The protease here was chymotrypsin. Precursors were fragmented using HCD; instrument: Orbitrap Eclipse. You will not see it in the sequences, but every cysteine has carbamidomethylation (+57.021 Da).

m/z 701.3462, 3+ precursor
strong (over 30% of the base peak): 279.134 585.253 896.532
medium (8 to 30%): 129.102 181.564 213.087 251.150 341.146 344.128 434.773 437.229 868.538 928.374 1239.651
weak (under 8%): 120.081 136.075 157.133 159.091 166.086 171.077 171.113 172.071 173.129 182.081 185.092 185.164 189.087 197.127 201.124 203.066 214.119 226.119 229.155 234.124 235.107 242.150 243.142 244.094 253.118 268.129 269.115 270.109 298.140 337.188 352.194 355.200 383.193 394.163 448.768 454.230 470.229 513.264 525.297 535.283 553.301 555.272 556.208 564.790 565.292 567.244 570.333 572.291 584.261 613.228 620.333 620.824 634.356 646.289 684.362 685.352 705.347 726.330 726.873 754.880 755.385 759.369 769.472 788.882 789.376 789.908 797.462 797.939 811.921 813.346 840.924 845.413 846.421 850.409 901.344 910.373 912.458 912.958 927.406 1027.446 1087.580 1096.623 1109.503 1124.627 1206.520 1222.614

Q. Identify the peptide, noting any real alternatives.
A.
1) VRDAKNLVPMDPN[Deamidated]GLSDPY	0.95

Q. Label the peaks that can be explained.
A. 120.081 [b2-NH3++]; 136.075 [immonium Y]; 182.081 [y1]; 270.109 [internal PN[Deamidated]G]; 279.134 [y2]; 344.128 [internal PMD]; 383.193 [internal PN[Deamidated]GL]; 394.163 [y3]; 448.768 [b8++]; 553.301 [b5-NH3]; 556.208 [internal PMDPN[Deamidated]]; 570.333 [b5]; 585.253 [internal PN[Deamidated]GLSD]; 613.228 [internal PMDPN[Deamidated]G]; 620.333 [b11++]; 754.880 [b14++]; 755.385 [b14++ iso1]; 769.472 [a7]; 797.462 [b7]; 846.421 [b16-NH3++]; 868.538 [a8]; 896.532 [b8]; 912.458 [b17++]; 912.958 [b17++ iso1]; 1096.623 [a10]; 1124.627 [b10]; 1206.520 [y11]; 1222.614 [b11-NH3]; 1239.651 [b11]

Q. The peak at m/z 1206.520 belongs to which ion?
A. Assignment for m/z 1206.520: y11, i.e. the last 11 residues (PMDPNGLSDPY), charge 1+.

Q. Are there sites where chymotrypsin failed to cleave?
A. The enzyme failed to cut after L7 and L15, giving a count of 2.

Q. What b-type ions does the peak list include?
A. b5, b7, b8, b10, b11, b14 and b17.

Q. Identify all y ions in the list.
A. y1, y2, y3 and y11.